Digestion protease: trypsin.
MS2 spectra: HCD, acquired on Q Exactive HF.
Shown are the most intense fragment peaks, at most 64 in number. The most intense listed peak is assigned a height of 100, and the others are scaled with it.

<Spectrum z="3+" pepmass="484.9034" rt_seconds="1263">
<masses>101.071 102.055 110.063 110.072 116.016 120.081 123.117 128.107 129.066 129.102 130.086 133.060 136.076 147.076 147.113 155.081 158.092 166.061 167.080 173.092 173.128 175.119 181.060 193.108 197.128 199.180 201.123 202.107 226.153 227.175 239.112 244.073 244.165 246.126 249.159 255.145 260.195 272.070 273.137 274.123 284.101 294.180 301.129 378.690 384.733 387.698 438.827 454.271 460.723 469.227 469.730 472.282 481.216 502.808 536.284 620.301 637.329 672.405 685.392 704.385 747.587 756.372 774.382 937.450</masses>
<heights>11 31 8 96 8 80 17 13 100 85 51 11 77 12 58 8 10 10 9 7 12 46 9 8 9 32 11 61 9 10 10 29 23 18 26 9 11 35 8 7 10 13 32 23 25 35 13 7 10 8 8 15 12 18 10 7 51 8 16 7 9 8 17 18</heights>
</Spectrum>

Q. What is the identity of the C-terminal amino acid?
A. Lysine, symbol K.

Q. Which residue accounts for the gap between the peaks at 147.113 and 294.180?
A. Gap: 147.067 | Match: phenylalanine (F) | Residue mass: 147.068

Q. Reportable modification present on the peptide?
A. Yes, this peptide has carbamidomethylation on C2.

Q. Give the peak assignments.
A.
147.113 y1
294.180 y2
536.284 y4
637.329 y5
774.382 y6
387.698 y6 2+
937.450 y7
469.227 y7 2+
129.102 y1-H2O
130.086 y1-NH3
620.301 y5-NH3
756.372 y6-H2O
378.690 y6-H2O 2+
272.070 b2-H2O
102.055 a1
199.180 internal II-CO
227.175 internal II
239.112 internal HT
246.126 internal C(+57.02)I-CO
274.123 internal C(+57.02)I
301.129 internal YH
481.216 internal HTNQ
101.071 immonium Q
110.072 immonium H
120.081 immonium F
136.076 immonium Y
469.730 y7 2+ M+1

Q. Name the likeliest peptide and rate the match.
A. EC(+57.02)IIYHTNQFK (99%)

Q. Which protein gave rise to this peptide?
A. Cytoadherence-linked asexual protein 3.1 (CLAG3.1, O77310), residues 412 to 422 (not unique: other genes encoding it, 2).

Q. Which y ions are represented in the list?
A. y1, y2, y4, y5, y6 and y7.

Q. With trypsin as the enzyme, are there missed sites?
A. No site was missed.